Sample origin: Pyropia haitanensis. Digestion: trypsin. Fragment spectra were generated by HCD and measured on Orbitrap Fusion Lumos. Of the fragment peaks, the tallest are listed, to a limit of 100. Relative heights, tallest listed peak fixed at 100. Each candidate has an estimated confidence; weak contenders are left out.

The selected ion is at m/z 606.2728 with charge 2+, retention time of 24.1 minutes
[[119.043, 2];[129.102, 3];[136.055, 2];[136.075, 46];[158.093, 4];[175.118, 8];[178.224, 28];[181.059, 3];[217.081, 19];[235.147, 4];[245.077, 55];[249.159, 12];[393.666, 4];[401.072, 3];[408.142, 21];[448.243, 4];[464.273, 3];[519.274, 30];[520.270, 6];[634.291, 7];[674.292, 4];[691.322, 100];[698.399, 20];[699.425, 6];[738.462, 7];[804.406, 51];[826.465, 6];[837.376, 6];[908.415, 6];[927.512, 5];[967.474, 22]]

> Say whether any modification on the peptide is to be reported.
None to report.

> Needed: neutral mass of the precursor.
Taking the proton mass 1.00728 off the m/z and then multiplying by 2 gives 1210.531 Da.

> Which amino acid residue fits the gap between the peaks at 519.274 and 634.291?
Spacing 115.017 -> aspartate (D), residue mass 115.027.

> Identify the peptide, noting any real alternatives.
DEYIGDAAMAR, 99%

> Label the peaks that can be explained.
136.08: immonium Y, 158.09: y1-NH3, 175.12: y1, 217.08: a2, 245.08: b2, 408.14: b3, 448.24: y4, 519.27: y5, 634.29: y6, 674.29: y7-NH3, 691.32: y7, 804.41: y8, 967.47: y9

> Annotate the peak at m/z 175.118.
The peak at m/z 175.118 comes from y1, that is, the last residue (R), charge 1+.